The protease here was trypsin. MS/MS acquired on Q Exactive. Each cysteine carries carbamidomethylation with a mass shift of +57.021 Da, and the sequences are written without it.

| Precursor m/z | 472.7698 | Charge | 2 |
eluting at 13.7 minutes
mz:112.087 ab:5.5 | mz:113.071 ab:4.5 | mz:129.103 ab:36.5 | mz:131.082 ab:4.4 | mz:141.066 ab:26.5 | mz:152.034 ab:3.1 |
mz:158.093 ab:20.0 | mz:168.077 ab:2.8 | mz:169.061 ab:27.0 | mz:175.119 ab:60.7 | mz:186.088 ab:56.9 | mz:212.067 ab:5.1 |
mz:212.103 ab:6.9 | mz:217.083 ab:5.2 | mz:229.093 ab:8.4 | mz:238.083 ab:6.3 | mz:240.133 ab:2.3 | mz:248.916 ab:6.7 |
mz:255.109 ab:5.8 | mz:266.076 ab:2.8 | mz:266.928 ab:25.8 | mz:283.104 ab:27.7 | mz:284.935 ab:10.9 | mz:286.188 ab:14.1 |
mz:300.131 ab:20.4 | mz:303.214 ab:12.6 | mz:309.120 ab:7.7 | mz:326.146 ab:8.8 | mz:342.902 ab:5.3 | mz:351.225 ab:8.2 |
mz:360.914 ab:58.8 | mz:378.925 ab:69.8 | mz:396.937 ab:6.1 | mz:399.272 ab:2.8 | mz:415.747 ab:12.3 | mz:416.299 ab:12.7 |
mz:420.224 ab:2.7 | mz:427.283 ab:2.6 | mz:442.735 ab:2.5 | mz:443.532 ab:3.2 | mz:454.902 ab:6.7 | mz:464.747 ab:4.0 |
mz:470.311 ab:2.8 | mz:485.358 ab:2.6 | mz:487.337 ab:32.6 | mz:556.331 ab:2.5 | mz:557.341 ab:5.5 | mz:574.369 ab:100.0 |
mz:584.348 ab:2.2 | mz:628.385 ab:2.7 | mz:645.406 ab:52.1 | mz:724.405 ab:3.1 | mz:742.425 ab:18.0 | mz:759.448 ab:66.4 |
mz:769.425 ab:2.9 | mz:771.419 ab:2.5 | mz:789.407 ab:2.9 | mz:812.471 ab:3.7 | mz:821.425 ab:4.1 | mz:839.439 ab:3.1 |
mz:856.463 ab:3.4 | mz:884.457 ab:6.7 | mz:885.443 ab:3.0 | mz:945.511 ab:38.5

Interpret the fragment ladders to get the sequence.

The neutral mass is 943.525 Da for the 2+ precursor at m/z 472.7698.

Here is the y series, read from the C-terminus and starting from water plus a proton (19.018):
y1 175.119: +156.101 = R
y2 303.214: +128.095 = K
y3 416.299: +113.085 = L/I
y4 487.337: +71.038 = A
y5 574.369: +87.032 = S
y6 645.406: +71.037 = A
y7 759.448: +114.042 = N
Delta mass, final y ion to intact peptide (MH+): 185.08 = perhaps A + N, or G + Q (order unknown)

The b series is read from the N-terminus and starts from a proton (1.007):
b2 186.088: +185.081 = perhaps A + N, or G + Q (order unknown)
b3 300.131: +114.043 = N

The steps fix [185.081 Da]NASALKR, where a mass stands for residues that they leave open. Read L as L or I.

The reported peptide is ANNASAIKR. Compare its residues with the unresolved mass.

Gap 185.081 -> AN (185.080)
Whole peptide: calculated 943.520 Da, measured 943.525.

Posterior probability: 99%
What each peak is:
  175.12 y1
  303.21 y2
  416.30 y3
  487.34 y4
  574.37 y5
  645.41 y6
  759.45 y7
  186.09 b2
  300.13 b3
  286.19 y2-NH3
  399.27 y3-NH3
  470.31 y4-NH3
  557.34 y5-NH3
  628.39 y6-NH3
  742.43 y7-NH3
  856.46 y8-NH3
  168.08 b2-H2O
  169.06 b2-NH3
  283.10 b3-NH3
  158.09 a2
  229.09 internal NN
  112.09 immonium R-NH3